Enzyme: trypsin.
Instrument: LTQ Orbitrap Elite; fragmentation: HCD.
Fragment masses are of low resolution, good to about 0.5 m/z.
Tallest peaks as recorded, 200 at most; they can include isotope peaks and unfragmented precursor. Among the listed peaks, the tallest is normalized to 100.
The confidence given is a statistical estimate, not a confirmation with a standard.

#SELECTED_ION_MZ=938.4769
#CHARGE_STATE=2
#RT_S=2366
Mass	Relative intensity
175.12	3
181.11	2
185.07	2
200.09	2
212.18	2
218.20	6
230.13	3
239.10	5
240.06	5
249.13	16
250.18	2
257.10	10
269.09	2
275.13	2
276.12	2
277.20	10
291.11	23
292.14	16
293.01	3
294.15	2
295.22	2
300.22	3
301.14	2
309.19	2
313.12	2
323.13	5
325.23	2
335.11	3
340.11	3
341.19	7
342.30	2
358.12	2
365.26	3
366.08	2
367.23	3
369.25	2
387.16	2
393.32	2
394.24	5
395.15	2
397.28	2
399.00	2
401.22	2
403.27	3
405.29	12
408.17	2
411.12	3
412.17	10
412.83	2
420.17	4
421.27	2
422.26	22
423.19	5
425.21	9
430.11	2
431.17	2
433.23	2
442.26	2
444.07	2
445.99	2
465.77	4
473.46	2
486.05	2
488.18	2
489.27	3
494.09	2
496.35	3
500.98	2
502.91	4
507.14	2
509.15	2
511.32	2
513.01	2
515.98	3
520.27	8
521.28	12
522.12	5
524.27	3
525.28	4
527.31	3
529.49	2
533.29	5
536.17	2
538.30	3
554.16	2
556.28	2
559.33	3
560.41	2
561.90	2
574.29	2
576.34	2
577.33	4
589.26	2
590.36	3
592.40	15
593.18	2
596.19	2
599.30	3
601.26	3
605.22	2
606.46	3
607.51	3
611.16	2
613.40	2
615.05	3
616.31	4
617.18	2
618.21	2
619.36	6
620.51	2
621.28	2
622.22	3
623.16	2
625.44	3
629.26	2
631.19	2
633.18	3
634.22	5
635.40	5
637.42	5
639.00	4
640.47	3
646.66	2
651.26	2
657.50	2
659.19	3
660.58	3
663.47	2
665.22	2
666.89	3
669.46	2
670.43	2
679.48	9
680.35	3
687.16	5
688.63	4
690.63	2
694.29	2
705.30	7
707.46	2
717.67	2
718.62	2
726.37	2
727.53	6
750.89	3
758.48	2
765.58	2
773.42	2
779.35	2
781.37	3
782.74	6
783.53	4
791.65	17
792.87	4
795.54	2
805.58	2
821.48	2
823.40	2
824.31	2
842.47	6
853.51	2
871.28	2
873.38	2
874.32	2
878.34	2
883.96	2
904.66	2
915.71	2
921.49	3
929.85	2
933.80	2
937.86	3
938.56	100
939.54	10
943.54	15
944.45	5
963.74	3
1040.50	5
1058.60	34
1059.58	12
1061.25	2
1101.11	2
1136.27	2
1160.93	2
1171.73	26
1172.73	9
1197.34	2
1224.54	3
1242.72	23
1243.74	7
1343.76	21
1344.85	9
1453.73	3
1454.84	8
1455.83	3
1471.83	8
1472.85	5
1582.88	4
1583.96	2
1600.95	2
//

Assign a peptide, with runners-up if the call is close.
IYQQTAIDTYSAVGFAK, probability 99%

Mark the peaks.
218.20	y2
249.13	a2
277.20	b2
365.26	y3
405.29	b3
422.26	y4
423.19	y4 iso1
521.28	y5
522.12	y5 iso1
533.29	b4
592.40	y6
606.46	a5
616.31	b5-H2O
679.48	y7
680.35	y7 iso1
705.30	b6
791.65	y15-H2O^2+
842.47	y8
943.54	y9
944.45	y9 iso1
1058.60	y10
1059.58	y10 iso1
1171.73	y11
1172.73	y11 iso1
1242.72	y12
1243.74	y12 iso1
1343.76	y13
1344.85	y13 iso1
1454.84	b13
1455.83	b13 iso1
1471.83	y14
1472.85	y14 iso1
1582.88	y15-NH3
1583.96	y15-NH3 iso1

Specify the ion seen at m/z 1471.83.
That's y14 at m/z 1471.83, in other words the last 14 residues (QTAIDTYSAVGFAK), charge 1+.

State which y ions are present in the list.
y2, y3, y4, y5, y6, y7, y8, y9, y10, y11, y12, y13 and y14.

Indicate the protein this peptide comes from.
Integrase catalytic region (Ccel_2149, B8I459, Ruminiclostridium cellulolyticum), residues 183 to 199 (other genes whose proteins hold it: 1).